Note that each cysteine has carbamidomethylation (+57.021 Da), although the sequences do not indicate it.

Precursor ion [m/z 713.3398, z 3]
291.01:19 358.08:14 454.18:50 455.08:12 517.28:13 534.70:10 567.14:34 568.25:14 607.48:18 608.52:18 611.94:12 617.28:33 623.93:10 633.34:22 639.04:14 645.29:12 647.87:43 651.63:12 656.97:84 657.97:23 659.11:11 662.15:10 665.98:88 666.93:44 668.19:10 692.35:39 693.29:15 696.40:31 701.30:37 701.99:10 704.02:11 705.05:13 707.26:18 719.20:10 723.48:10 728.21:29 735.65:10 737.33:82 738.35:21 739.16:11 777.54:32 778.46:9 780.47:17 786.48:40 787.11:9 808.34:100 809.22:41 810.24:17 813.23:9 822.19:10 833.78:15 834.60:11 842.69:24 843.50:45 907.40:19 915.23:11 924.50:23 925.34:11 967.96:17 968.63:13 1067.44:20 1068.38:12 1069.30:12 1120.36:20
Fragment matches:
- 291.01: y3
- 454.18: y4
- 455.08: y4+i
- 567.14: y5
- 568.25: y5+i
- 665.98: b13^2
- 692.35: b14-18^2
- 701.30: b14^2
- 707.26: p-18^3
- 737.33: y7
- 738.35: y7+i
- 786.48: b16^2
- 808.34: y8
- 809.22: y8+i
- 833.78: b17-18^2
- 907.40: y9
- 924.50: b18^2
- 967.96: b19^2
Plausible peptides: {"TFTHEGSDPDGSVAAVIYSGK": 0.90}
Chemical formula: C93H140N24O34
Calculated mass: 2136.9964 Da
Share of listed intensity explained: 44%
Bond coverage: 7 of 20
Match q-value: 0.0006
Residues the ladder does not order: T1-S12, A15-V16, G20-K21

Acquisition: Cleaved with trypsin. The data were collected using CID fragmentation. Fragment m/z values are accurate only to about 0.5.